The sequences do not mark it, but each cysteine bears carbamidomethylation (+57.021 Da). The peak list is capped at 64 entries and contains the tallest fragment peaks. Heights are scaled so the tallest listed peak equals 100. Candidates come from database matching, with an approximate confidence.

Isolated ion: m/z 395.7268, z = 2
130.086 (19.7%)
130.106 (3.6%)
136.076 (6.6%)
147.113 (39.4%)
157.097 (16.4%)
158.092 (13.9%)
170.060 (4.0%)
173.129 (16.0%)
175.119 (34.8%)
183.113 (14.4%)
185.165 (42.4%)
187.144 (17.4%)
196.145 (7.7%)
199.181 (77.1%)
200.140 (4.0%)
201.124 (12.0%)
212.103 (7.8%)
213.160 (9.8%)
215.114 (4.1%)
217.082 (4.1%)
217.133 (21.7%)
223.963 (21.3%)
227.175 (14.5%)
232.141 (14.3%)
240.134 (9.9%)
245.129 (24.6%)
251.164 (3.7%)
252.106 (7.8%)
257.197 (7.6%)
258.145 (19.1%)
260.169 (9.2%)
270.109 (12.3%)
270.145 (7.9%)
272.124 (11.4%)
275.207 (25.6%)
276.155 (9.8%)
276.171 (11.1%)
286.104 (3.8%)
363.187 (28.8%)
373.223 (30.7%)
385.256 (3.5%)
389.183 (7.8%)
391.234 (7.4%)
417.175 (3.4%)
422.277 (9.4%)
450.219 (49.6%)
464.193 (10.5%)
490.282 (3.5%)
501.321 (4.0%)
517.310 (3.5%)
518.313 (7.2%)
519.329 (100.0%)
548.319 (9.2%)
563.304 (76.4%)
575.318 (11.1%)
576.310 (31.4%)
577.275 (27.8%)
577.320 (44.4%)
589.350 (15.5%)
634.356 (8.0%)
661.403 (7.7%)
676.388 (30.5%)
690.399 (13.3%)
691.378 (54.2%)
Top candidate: VGDPFKK (very high, 99%)
Calculated mass: 789.4385 Da
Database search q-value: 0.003
Neutral mass: 789.439 Da
Termini: one end was not made by the enzyme
Stretches of unproven order: none
Matched peaks:
130.086 (19.7%) = y_1-NH3
130.106 (3.6%) = ?
136.076 (6.6%) = ?
147.113 (39.4%) = y_1
157.097 (16.4%) = b_2
158.092 (13.9%) = ?
170.060 (4.0%) = ?
173.129 (16.0%) = ?
175.119 (34.8%) = ?
183.113 (14.4%) = ?
185.165 (42.4%) = ?
187.144 (17.4%) = ?
196.145 (7.7%) = ?
199.181 (77.1%) = ?
200.140 (4.0%) = ?
201.124 (12.0%) = ?
212.103 (7.8%) = ?
213.160 (9.8%) = ?
215.114 (4.1%) = ?
217.082 (4.1%) = ?
217.133 (21.7%) = ?
223.963 (21.3%) = ?
227.175 (14.5%) = ?
232.141 (14.3%) = ?
240.134 (9.9%) = ?
245.129 (24.6%) = ?
251.164 (3.7%) = ?
252.106 (7.8%) = ?
257.197 (7.6%) = y_2-H2O
258.145 (19.1%) = ?
260.169 (9.2%) = y_4++
270.109 (12.3%) = GDP internal
270.145 (7.9%) = ?
272.124 (11.4%) = b_3
275.207 (25.6%) = y_2
276.155 (9.8%) = ?
276.171 (11.1%) = ?
286.104 (3.8%) = ?
363.187 (28.8%) = ?
373.223 (30.7%) = PFK internal
385.256 (3.5%) = ?
389.183 (7.8%) = ?
391.234 (7.4%) = ?
417.175 (3.4%) = GDPF internal
422.277 (9.4%) = y_3
450.219 (49.6%) = ?
464.193 (10.5%) = ?
490.282 (3.5%) = ?
501.321 (4.0%) = y_4-H2O
517.310 (3.5%) = ?
518.313 (7.2%) = ?
519.329 (100.0%) = y_4
548.319 (9.2%) = ?
563.304 (76.4%) = ?
575.318 (11.1%) = ?
576.310 (31.4%) = ?
577.275 (27.8%) = ?
577.320 (44.4%) = ?
589.350 (15.5%) = ?
634.356 (8.0%) = y_5
661.403 (7.7%) = ?
676.388 (30.5%) = ?
690.399 (13.3%) = ?
691.378 (54.2%) = y_6

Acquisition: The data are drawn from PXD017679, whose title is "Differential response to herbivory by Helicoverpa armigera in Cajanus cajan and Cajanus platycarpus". The material is from Cajanus cajan. Leaf protein extraction, FASP digestion with trypsin, C18 stage-tip cleanup, LC-MS/MS on Q Exactive HF. The proteins were cleaved with trypsin. What were the spectra measured on? Q Exactive HF.